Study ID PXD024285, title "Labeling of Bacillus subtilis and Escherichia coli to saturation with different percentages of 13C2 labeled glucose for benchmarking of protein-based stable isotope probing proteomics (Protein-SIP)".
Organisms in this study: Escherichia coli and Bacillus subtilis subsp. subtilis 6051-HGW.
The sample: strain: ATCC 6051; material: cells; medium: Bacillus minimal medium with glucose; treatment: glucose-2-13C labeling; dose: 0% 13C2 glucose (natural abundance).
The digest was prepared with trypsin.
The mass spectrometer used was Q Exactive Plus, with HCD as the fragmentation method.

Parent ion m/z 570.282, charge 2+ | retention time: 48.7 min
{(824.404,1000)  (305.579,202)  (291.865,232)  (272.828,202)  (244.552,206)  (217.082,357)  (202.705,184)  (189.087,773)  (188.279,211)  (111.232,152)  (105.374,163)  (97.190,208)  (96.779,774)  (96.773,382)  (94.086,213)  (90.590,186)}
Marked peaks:
y7	824.40
b2 +DT	217.08
a2	189.09
Candidate peptides:
#1 DTVGTQYVEK, 0.60
Measured neutral mass: 1138.549 Da